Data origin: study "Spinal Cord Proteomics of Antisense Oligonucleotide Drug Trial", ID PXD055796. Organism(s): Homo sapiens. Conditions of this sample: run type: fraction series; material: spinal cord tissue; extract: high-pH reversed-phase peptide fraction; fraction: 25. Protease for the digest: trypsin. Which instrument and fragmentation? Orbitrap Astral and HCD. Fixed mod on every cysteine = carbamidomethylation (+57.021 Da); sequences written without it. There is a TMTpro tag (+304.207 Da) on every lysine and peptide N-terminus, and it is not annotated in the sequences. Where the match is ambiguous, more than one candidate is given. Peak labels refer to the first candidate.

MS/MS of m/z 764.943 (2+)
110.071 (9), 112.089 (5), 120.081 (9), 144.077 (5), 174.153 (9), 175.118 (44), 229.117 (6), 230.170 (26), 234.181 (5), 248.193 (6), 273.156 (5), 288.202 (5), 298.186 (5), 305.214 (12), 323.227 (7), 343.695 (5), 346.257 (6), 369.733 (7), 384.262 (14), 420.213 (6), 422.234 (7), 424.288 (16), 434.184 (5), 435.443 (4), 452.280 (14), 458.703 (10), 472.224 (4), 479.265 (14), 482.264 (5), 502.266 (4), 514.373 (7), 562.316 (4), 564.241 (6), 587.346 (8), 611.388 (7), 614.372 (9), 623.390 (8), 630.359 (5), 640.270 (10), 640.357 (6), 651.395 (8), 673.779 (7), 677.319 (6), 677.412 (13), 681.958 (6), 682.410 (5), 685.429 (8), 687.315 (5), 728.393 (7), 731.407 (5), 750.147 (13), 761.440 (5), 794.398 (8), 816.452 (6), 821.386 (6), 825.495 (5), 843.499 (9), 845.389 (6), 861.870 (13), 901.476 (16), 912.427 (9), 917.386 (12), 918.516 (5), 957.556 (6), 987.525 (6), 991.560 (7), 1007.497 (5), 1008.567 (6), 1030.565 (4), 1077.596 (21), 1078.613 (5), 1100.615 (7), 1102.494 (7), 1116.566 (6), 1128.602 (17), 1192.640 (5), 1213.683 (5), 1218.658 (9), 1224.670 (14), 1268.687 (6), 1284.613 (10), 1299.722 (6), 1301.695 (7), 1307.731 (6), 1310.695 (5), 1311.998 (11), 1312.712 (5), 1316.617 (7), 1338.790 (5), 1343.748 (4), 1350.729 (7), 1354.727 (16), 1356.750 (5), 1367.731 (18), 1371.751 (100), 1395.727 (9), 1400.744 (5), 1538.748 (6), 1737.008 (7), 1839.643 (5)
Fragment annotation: 175.12 (y1), 1077.60 (y10), 1128.60 (b8), 424.29 (a1), 901.48 (b6), 452.28 (b1), 1224.67 (b9-17), 384.26 (y3-17), 305.21 (tag ion), 120.08 (imm(F)), 843.50 (y8), 685.43 (y6), 587.35 (a2), 514.37 (y4), 611.39 (y5-17), 288.20 (y2), 825.50 (y8-18)
Peptide: FYAGTGNLLLR (0.99)
Modifications: only the fixed ones
Theoretical neutral mass: 1527.8734 Da
Bonds covered: 8 of 10
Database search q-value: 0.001
From protein: Coatomer subunit alpha (COPA, P53621)
Residues: 457-467
Measured neutral mass: 1527.871 Da
Termini: one end was not made by the enzyme